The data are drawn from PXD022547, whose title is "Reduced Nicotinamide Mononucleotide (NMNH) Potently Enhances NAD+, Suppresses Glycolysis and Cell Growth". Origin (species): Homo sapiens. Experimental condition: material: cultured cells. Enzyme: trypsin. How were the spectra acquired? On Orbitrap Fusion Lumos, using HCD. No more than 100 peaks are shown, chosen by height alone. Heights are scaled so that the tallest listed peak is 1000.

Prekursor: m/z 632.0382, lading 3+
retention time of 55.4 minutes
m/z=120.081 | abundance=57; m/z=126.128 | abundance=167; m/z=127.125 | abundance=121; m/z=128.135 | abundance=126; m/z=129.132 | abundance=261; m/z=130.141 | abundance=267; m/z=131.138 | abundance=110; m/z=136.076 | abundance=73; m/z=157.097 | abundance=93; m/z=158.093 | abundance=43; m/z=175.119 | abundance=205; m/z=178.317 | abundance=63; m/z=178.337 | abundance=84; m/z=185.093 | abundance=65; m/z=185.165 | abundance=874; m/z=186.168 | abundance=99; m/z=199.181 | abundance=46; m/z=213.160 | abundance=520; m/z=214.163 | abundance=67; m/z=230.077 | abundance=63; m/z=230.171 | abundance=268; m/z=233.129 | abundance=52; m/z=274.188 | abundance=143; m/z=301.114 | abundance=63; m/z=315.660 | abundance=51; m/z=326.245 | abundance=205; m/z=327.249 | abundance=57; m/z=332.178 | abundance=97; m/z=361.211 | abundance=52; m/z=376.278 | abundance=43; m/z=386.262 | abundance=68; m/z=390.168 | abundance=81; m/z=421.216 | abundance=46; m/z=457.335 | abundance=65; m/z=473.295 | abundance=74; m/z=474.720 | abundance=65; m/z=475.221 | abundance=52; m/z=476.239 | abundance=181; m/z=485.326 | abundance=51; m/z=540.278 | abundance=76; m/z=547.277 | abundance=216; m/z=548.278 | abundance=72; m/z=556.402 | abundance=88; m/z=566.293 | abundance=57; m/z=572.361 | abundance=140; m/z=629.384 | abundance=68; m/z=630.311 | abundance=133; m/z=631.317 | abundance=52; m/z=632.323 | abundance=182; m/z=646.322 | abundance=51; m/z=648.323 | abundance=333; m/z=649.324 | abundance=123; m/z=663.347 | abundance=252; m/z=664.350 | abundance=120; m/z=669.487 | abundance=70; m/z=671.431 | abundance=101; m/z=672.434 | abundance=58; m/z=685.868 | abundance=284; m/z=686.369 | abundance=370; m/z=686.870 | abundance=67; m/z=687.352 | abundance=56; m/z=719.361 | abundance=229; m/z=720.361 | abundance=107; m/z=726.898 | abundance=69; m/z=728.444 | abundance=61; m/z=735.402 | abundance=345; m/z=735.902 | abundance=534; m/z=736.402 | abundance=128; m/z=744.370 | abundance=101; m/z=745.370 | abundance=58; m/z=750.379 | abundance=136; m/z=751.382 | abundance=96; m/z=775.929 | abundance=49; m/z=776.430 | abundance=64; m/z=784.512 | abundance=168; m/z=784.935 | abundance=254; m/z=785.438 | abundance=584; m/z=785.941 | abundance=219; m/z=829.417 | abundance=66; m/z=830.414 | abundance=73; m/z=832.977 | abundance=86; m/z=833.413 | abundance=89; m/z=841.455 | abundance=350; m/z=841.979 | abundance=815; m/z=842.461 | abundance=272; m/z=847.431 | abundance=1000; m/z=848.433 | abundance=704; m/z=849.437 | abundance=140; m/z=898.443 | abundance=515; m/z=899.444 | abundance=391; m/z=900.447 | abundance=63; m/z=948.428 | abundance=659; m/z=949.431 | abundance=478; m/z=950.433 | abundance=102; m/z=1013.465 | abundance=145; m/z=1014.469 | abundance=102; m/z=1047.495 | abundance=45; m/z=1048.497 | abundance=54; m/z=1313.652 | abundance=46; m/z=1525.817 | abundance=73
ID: VIIVVK(tmt)DGPGFYTTR
Certainty: 0.99
Mods: a TMT 6/10/11-plex tag on K6 | Chemical formula: C86[13C]4H145N20[15N]O23 | Calculated monoisotopic mass: 1893.0927 Da | Precursor error: +0.1 ppm | Share of listed intensity explained: 44% | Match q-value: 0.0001 | Measured neutral mass: 1893.093 Da | Residues the ladder does not order: V1-I2, Y12-T14
Assignments: 120.081 imm(F), 126.128 tag reporter, 127.125 tag reporter, 128.135 tag reporter, 129.132 tag reporter, 130.141 tag reporter, 131.138 tag reporter, 136.076 imm(Y), 158.093 y1-NH3+, 175.119 y1+, 185.165 a2+, 186.168 a2+ 13C, 213.160 b2+, 214.163 b2+ 13C, 230.171 cleaved tag, 326.245 b3+, 327.249 b3+ 13C, 421.216 y7++, 540.278 y4+, 556.402 internal-VVK(tmt), 572.361 internal-VK(tmt)D, 629.384 internal-VK(tmt)DG, 669.487 internal-IVVK(tmt), 671.431 internal-VVK(tmt)D, 672.434 internal-VVK(tmt)D 13C, 685.868 y10++, 686.369 y10++ 13C, 686.870 y10++ 13C2, 687.352 y5+, 735.402 y11++, 735.902 y11++ 13C, 736.402 y11++ 13C2, 744.370 y6+, 745.370 y6+ 13C, 775.929 y12-H2O++, 776.430 y12-NH3++, 784.935 y12++, 898.443 y8+, 899.444 y8+ 13C, 900.447 y8+ 13C2, 1013.465 y9+, 1014.469 y9+ 13C